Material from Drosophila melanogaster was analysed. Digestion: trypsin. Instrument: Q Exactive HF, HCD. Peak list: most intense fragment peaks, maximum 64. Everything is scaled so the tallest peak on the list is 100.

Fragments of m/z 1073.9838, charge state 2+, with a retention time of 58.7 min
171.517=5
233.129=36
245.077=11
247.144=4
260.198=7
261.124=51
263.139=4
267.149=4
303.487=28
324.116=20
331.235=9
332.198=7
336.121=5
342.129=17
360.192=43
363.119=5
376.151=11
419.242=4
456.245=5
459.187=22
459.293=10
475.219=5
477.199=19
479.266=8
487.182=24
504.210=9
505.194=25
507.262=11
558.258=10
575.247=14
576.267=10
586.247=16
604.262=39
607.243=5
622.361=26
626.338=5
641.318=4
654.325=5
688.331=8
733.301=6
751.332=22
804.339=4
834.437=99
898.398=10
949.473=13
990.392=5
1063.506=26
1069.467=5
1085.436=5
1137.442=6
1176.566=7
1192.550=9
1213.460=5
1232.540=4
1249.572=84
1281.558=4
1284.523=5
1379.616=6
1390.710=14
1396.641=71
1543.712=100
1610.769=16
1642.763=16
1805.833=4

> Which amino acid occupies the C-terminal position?
Lysine (K)

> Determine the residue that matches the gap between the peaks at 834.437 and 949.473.
The residue mass of aspartate (D) is 115.027, which matches the gap of 115.036.

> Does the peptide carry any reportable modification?
No, there is none to report.

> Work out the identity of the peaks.
m/z 233.129: internal PY-CO
m/z 245.077: b2
m/z 247.144: internal VF
m/z 260.198: y2
m/z 261.124: internal PY
m/z 263.139: internal YV
m/z 324.116: b3-H2O
m/z 331.235: y3
m/z 342.129: b3
m/z 360.192: internal PYV
m/z 376.151: internal DPY
m/z 459.293: y4
m/z 475.219: internal DPYV
m/z 477.199: a4
m/z 487.182: b4-H2O
m/z 504.210: internal PDYQ
m/z 505.194: b4
m/z 507.262: internal PYVF
m/z 575.247: internal PDYQA
m/z 576.267: a5
m/z 586.247: b5-H2O
m/z 604.262: b5
m/z 622.361: y5
m/z 688.331: internal PDYQAI
m/z 751.332: b6
m/z 834.437: y7
m/z 898.398: b7
m/z 949.473: y8
m/z 1063.506: y9
m/z 1192.550: y10
m/z 1232.540: y11-NH3
m/z 1249.572: y11
m/z 1379.616: y12-NH3
m/z 1396.641: y12
m/z 1543.712: y13
m/z 1805.833: y15

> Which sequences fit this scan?
EDPYVFFGENDPDYQAIK
ID confidence: 99%